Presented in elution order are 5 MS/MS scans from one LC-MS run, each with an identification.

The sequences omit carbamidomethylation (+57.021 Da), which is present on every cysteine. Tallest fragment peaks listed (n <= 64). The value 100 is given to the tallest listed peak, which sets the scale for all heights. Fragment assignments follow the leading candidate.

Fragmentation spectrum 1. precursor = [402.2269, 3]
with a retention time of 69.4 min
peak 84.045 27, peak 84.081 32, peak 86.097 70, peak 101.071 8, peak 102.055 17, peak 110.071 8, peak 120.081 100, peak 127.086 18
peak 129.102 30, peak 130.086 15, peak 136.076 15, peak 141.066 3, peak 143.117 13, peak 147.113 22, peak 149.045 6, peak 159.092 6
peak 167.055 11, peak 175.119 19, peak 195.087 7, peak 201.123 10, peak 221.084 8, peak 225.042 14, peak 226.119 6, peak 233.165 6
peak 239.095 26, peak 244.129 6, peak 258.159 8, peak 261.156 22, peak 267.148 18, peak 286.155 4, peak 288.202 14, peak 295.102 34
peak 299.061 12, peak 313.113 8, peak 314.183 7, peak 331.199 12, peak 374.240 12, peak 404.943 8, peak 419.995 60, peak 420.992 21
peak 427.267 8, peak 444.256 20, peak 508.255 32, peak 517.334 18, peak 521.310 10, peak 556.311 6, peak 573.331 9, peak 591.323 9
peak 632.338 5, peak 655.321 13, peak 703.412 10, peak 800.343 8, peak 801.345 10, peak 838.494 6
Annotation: 147.113 [y(1) +K] | 261.156 [y(2) +N] | 374.240 [y(3) +I] | 521.310 [y(4) +F] | 314.183 [b(3) +KQG] | 427.267 [b(4) +L] | 556.311 [b(5) +E] | 129.102 [y(1)-H2O] | 130.086 [y(1)-NH3] | 244.129 [y(2)-NH3] | 632.338 [y(5)-NH3] | 120.081 [b(2)-H2O++] | 84.045 [immonium E-H2O] | 84.081 [immonium K-NH3] | 86.097 [immonium L/I] | 101.071 [immonium Q] | 102.055 [immonium E]
Assignment: KQGLEQFINK
Confidence: almost certain
Other contenders: none

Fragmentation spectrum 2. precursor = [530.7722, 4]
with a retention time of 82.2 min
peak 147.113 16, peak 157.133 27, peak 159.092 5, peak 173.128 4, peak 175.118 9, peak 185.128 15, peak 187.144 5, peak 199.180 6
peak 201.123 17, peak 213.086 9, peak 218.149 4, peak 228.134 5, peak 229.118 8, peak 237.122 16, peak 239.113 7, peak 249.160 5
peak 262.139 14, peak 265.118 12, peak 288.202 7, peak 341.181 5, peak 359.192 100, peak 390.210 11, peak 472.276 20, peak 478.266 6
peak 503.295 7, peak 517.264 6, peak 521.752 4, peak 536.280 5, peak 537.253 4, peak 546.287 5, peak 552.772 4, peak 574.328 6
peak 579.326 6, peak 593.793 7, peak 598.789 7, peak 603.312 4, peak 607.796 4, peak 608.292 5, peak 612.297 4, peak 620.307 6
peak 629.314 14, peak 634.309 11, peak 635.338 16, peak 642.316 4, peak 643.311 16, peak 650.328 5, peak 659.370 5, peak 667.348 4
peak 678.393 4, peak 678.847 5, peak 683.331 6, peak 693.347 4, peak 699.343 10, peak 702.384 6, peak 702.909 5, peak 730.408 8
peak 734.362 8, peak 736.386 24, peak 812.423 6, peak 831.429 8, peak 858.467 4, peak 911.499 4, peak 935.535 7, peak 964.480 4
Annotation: 147.113 [y(1) +K] | 262.139 [y(2) +D] | 359.192 [y(3) +P] | 472.276 [y(4) +I] | 635.338 [y(5) +Y] | 736.386 [y(6) +T] | 185.128 [b(2) +AI] | 536.280 [b(5) +VHD] | 650.328 [b(6) +N] | 607.796 [b(11)++] | 643.311 [b(12)++ +A] | 341.181 [y(3)-H2O] | 598.789 [b(11)-H2O++] | 634.309 [b(12)-H2O++] | 734.362 [b(14)-H2O++] | 157.133 [a(2)] | 173.128 [int(VT-CO)] | 201.123 [int(VT)] | 213.086 [int(PD)] | 237.122 [int(TY-CO)] | 265.118 [int(TY)] | 608.292 [b(11)++ M+1]
Assignment: AIVHDNKDGTYAVTYIPDK
Confidence: almost certain
Other contenders: none

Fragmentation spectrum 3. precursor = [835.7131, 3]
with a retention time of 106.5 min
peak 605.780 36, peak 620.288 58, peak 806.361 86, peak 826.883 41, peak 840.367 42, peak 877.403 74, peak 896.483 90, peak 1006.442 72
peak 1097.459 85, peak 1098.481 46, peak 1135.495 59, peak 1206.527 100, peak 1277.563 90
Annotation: 620.288 [y(5)] | 806.361 [y(6) +W] | 877.403 [y(7) +A] | 1006.442 [y(8) +E] | 1135.495 [y(9) +E] | 1206.527 [y(10) +A] | 1277.563 [y(11) +A] | 840.367 [b(8)-H2O] | 605.780 [b(11)-H2O++]
Assignment: EPSDAKTEEQIAAEEAWNETEK
Confidence: highly likely
Other contenders: none

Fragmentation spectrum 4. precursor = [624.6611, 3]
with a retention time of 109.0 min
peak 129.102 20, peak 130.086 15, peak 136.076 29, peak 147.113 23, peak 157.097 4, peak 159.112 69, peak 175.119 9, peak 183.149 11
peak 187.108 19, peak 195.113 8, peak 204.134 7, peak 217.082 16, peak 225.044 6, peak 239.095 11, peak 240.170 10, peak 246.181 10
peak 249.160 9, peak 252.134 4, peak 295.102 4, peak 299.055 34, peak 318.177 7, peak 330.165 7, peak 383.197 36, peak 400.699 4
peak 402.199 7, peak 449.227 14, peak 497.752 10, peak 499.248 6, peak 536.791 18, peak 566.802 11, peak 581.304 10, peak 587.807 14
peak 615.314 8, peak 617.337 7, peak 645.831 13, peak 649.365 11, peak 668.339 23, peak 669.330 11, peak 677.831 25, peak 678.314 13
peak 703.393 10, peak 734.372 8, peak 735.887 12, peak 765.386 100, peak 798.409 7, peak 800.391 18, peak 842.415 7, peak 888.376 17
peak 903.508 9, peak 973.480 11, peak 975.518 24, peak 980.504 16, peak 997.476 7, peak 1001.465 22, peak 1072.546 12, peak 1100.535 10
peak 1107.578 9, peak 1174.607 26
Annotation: 175.119 [y(1) +R] | 581.304 [y(5)] | 668.339 [y(6) +S] | 765.386 [y(7) +P] | 383.197 [y(7)++] | 975.518 [y(9) +PI] | 536.791 [y(10)++ +P] | 735.887 [y(14)++] | 402.199 [b(4)] | 499.248 [b(5) +P] | 800.391 [b(8) +PFG] | 400.699 [b(8)++] | 449.227 [b(9)++ +P] | 497.752 [b(10)++ +P] | 1107.578 [b(11) +I] | 252.134 [int(GPP)]
Assignment: SKDAPPFGPPIPSGTTFR
Confidence: almost certain
Other contenders: none

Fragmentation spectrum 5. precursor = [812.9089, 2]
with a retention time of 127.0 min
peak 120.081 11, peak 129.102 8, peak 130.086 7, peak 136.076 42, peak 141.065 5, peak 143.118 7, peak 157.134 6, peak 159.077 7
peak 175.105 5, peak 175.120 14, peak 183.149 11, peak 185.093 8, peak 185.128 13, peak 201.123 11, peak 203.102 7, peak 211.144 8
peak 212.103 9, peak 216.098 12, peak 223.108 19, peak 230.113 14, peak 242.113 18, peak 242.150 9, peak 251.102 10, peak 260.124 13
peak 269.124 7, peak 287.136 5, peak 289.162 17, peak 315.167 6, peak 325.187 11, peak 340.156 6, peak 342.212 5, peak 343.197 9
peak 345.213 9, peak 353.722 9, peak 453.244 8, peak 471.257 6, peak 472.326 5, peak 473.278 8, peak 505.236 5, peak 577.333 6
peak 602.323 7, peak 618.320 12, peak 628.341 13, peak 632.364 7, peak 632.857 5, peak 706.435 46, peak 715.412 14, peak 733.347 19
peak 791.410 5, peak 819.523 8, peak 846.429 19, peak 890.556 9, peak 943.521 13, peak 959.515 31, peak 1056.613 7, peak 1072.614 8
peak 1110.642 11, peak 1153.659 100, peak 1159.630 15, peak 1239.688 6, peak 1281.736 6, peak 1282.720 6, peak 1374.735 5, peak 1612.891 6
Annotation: 175.120 [y(1) +R] | 289.162 [y(2) +N] | 505.236 [y(4) +TD] | 618.320 [y(5) +L] | 733.347 [y(6) +D] | 846.429 [y(7) +L] | 959.515 [y(8) +L] | 1159.630 [y(10) +SI] | 251.102 [b(2) +SY] | 471.257 [y(8)-H2O++] | 223.108 [a(2)] | 136.076 [immonium Y]
Assignment: SYSQSILLDLTDNR
Confidence: almost certain
Other contenders: none

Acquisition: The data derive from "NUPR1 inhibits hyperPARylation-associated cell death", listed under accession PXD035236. Species of origin: Homo sapiens. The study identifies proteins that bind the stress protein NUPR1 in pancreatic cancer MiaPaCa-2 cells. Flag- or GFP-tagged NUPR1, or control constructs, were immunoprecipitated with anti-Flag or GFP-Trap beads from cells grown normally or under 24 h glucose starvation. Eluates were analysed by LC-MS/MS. The sample: strain: MiaPaCa-2; material: cell lysate immunoprecipitate; genotype: Flag-NUPR1 overexpression; treatment: glucose starvation; time: 24 h; extract: anti-Flag immunoprecipitation. Proteolytic enzyme: trypsin. These are HCD spectra acquired on Q Exactive Plus.